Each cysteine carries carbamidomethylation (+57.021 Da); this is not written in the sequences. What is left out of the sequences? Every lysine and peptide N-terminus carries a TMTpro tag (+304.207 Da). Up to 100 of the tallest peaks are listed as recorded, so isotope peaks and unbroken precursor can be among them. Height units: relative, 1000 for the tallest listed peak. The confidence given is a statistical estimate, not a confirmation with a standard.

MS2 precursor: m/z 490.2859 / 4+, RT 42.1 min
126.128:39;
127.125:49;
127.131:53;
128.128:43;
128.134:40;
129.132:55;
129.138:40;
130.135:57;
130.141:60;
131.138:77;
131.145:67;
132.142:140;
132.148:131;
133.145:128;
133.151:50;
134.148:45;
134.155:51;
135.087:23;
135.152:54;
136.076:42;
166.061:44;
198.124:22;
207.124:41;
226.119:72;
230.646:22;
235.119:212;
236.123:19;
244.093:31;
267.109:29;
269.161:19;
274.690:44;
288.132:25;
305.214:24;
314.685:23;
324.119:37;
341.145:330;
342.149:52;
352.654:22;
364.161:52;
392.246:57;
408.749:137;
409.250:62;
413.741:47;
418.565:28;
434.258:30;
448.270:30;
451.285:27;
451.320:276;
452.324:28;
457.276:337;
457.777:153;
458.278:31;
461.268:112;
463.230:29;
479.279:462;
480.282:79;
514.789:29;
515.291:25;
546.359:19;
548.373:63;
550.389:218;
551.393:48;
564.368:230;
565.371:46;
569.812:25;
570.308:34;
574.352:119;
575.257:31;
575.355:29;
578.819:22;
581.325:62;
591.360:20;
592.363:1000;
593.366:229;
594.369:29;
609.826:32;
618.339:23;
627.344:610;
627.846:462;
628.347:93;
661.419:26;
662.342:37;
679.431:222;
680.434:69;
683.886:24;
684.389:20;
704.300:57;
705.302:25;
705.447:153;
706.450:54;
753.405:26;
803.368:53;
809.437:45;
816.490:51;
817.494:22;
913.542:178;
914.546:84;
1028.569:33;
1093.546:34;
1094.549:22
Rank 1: SSIIPQDPHEVK (near certain, 99%)
Elemental formula: C75[13C]14H146N18[15N]4O26; Theoretical neutral mass: 1957.1130 Da; Share of listed intensity explained: 91%; Backbone bonds with an ion: 11 of 11; From protein: DmX-like protein 2 (Dmxl2, Q8BPN8); Position in protein: 205-216; Species: Mus musculus; Residues the ladder does not order: none
Peak identities:
* 451.320 = y_1
* 550.389 = y_2
* 679.431 = y_3
* 816.490 = y_4
* 408.749 = y_4++
* 913.542 = y_5
* 457.276 = y_5++
* 1028.569 = y_6
* 514.789 = y_6++
* 578.819 = y_7++
* 627.344 = y_8++
* 418.565 = y_8+++
* 683.886 = y_9++
* 392.246 = b_1
* 479.279 = b_2
* 592.363 = b_3
* 705.447 = b_4
* 661.419 = y_3-H2O
* 448.270 = y_5-H2O++
* 569.812 = y_7-H2O++
* 570.308 = y_7-NH3++
* 618.339 = y_8-H2O++
* 461.268 = b_2-H2O
* 574.352 = b_3-H2O
* 451.285 = a_2
* 564.368 = a_3
* 198.124 = int. PQ-CO
* 207.124 = int. PH-CO
* 226.119 = int. PQ
* 235.119 = int. PH
* 244.093 = int. QD
* 267.109 = int. HE
* 341.145 = int. PQD
* 364.161 = int. PHE
* 463.230 = int. PHEV
* 575.257 = int. PQDPH
* 704.300 = int. PQDPHE
* 305.214 = intact tag
* 126.128 = reporter ion
* 127.125 = reporter ion
* 127.131 = reporter ion
* 128.128 = reporter ion
* 128.134 = reporter ion
* 129.132 = reporter ion
* 129.138 = reporter ion
* 130.135 = reporter ion
* 130.141 = reporter ion
* 131.138 = reporter ion
* 131.145 = reporter ion
* 132.142 = reporter ion
* 132.148 = reporter ion
* 133.145 = reporter ion
* 133.151 = reporter ion
* 134.148 = reporter ion
* 134.155 = reporter ion
* 135.152 = reporter ion
* 236.123 = int. PH iso1
* 342.149 = int. PQD iso1
* 409.250 = y_4++ iso1
* 452.324 = y_1 iso1
* 457.777 = y_5++ iso1
* 458.278 = y_5++ iso2
* 480.282 = b_2 iso1
* 515.291 = y_6++ iso1
* 551.393 = y_2 iso1
* 565.371 = a_3 iso1
* 575.355 = b_3-H2O iso1
* 593.366 = b_3 iso1
* 594.369 = b_3 iso2
* 627.846 = y_8++ iso1
* 628.347 = y_8++ iso2
* 680.434 = y_3 iso1
* 684.389 = y_9++ iso1
* 705.302 = int. PQDPHE iso1
* 706.450 = b_4 iso1
* 817.494 = y_4 iso1
* 914.546 = y_5 iso1

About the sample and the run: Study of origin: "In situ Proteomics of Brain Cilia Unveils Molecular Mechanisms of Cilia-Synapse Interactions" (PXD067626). The material is from Mus musculus. Experimental condition: extract: streptavidin-enriched biotinylated proteins; fraction: fraction 5. Digestion enzyme: trypsin. Fragmentation = HCD.